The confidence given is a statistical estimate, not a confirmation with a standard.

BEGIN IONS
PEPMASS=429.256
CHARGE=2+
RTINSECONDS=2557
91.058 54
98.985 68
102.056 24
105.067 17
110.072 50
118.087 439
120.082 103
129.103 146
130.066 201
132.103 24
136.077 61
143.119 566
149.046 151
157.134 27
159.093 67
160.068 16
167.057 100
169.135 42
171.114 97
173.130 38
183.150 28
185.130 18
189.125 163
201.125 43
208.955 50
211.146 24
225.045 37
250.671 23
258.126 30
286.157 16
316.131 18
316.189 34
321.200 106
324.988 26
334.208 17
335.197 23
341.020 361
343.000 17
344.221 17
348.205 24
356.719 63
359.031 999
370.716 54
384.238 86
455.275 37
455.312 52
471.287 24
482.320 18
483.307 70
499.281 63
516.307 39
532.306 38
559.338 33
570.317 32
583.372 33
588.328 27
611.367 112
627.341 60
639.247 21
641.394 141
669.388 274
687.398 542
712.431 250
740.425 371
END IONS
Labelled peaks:
  118.087 y1 +V
  189.125 y2 +A
  687.398 y6
  171.114 b2 +GL
  384.238 b4 +GR
  483.307 b5 +V
  669.388 b6 +W
  335.197 b6++
  740.425 b7 +A
  370.716 b7++
  143.119 a2
  455.312 a5
  641.394 a6
  712.431 a7
  258.126 int WA
  286.157 int VW
  499.281 int GRVW
  159.093 imm(W)
Proposed peptide: GLGRVWAV
Confidence: 0.95
Theoretical neutral mass: 856.4919 Da | Matched intensity: 49% | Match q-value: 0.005 | Protein's organism: Homo sapiens | Measured neutral mass: 856.497 Da

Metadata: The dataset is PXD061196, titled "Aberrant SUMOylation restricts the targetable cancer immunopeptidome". Sample: Homo sapiens. Conditions of this sample: strain: Karpas-1106P; material: cells (cell line); health: primary mediastinal large B-cell lymphoma; extract: HLA class-I bound peptides (W6/32 immunopurification). Which protease was used? None; the peptides were measured undigested. The instrument in this experiment was Q Exactive; ions were fragmented by HCD.